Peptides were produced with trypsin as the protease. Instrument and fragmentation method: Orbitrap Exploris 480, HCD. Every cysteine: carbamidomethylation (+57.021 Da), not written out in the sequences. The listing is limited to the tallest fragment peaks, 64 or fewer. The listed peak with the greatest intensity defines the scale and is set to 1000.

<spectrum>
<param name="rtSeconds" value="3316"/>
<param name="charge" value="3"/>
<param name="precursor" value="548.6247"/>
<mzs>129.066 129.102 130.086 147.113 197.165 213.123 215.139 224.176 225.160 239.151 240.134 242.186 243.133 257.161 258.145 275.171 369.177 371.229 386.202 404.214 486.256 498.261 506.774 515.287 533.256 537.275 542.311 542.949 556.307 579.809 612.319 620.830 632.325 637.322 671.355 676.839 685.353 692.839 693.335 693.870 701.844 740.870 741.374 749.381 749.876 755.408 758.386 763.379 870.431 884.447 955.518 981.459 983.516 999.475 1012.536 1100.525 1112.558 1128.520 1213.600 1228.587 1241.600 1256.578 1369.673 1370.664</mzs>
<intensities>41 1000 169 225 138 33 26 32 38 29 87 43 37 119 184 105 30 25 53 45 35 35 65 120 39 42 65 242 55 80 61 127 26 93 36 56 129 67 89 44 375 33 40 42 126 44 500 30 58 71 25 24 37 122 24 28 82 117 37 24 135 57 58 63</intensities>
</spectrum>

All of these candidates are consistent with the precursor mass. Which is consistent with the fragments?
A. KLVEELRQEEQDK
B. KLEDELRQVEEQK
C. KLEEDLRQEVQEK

B; KLEDELRQVEEQK. Number of matched b and y ions: 5 for A, 19 for B and 13 for C.

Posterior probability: 99%
Fragment ions: 147.113 (y1) | 275.171 (y2) | 404.214 (y3) | 533.256 (y4) | 632.325 (y5) | 515.287 (y8++) | 579.809 (y9++) | 637.322 (y10++) | 701.844 (y11++) | 758.386 (y12++) | 242.186 (b2) | 371.229 (b3) | 486.256 (b4) | 1012.536 (b8) | 506.774 (b8++) | 556.307 (b9++) | 620.830 (b10++) | 685.353 (b11++) | 749.381 (b12++) | 129.102 (y1-H2O) | 130.086 (y1-NH3) | 257.161 (y2-H2O) | 258.145 (y2-NH3) | 386.202 (y3-H2O) | 692.839 (y11-H2O++) | 693.335 (y11-NH3++) | 749.876 (y12-NH3++) | 224.176 (b2-H2O) | 225.160 (b2-NH3) | 498.261 (b8-NH3++) | 612.319 (b10-NH3++) | 676.839 (b11-NH3++) | 740.870 (b12-NH3++) | 542.949 (p-NH3+++) | 215.139 (int LE-CO) | 243.133 (int LE) | 741.374 (b12-NH3++ isotope)